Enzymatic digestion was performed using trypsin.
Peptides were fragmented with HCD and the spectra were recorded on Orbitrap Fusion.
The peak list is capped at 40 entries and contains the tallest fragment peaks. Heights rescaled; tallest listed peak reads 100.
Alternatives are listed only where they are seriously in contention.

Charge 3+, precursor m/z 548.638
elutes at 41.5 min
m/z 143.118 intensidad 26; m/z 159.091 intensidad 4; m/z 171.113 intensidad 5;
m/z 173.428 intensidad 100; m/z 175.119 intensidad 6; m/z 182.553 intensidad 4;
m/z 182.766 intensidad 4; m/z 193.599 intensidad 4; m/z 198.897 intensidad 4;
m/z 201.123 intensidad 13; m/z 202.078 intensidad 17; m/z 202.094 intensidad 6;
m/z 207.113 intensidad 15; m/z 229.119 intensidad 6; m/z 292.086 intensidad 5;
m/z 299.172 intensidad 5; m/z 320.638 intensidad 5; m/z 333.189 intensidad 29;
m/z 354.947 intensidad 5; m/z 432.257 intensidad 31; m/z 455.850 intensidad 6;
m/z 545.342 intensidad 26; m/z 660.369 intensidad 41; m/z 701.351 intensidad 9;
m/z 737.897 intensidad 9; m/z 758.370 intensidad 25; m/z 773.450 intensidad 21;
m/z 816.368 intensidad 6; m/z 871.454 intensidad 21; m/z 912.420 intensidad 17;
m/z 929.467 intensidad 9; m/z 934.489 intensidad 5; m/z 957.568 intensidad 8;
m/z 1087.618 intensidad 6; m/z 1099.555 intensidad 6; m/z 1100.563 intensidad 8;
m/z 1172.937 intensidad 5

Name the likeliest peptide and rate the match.
1. GIGSDKEAILDLVTGR [firm, 99%]

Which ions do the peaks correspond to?
143.118 = a2, 171.113 = b2, 175.119 = y1, 201.123 = VT internal, 229.119 = LD internal, 333.189 = y3, 432.257 = y4, 545.342 = y5, 660.369 = y6, 758.370 = b8, 773.450 = y7, 871.454 = b9, 957.568 = y9, 1099.555 = b11, 1100.563 = b11 iso1

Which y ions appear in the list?
y1, y3, y4, y5, y6, y7 and y9.

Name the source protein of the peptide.
Annexin (anxa6, A0A1S3SWQ7, Salmo salar), residues 30 to 45 (shared; other genes: 1).

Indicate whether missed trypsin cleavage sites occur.
The sequence shows 1: after K6.

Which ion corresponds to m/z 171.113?
You are looking at b2 at m/z 171.113, which corresponds to the first 2 residues (GI), charge 1+.